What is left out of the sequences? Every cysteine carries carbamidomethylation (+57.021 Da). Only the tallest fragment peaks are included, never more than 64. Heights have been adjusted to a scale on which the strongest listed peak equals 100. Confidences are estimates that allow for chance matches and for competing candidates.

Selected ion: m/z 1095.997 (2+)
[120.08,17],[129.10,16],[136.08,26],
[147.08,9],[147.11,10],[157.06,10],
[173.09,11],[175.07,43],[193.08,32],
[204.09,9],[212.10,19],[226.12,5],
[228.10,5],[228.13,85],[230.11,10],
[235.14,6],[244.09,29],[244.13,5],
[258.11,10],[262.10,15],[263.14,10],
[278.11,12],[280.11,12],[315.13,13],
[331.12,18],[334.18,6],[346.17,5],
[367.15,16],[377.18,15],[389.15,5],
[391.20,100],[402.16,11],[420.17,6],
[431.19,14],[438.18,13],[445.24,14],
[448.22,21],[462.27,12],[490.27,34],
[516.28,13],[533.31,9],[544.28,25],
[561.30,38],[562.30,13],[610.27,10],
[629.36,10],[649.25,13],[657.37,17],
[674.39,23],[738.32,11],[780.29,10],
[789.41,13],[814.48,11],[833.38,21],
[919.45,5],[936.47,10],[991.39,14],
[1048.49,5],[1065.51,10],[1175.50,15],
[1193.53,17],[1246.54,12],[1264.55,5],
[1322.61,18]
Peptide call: LNYVALDFEQEMQTAASSSS
Estimated probability: 99%
Alternative assignments: none
Formula: C93H143N23O36S | Theoretical neutral mass: 2189.9787 Da | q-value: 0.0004 | Peptide ends: one end was not made by the enzyme | Order not shown by the fragments: L1-N2, F8-E9, Q10-E11, T14-A15
Assigned peaks: 120.08 (imm. F), 136.08 (imm. Y), 173.09 (internal TA), 175.07 (y2-H2O), 193.08 (y2), 212.10 (internal QT-H2O), 226.12 (internal TAA-H2O), 228.13 (b2), 230.11 (internal QT), 235.14 (internal YV-CO), 244.13 (internal TAA), 258.11 (internal EQ), 262.10 (y3-H2O), 263.14 (internal YV), 278.11 (internal NY), 280.11 (y3), 334.18 (internal YVA), 367.15 (y4), 377.18 (internal NYV), 389.15 (internal QEM), 391.20 (b3), 420.17 (y5-H2O), 438.18 (y5), 448.22 (internal NYVA), 490.27 (b4), 533.31 (a5), 544.28 (b5-NH3), 561.30 (b5), 610.27 (y7), 674.39 (b6), 738.32 (y8), 789.41 (b7), 919.45 (b8-NH3), 1048.49 (b9-NH3), 1065.51 (b9), 1322.61 (b11)

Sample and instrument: Digestion of the proteins employed trypsin. Fragmentation by HCD.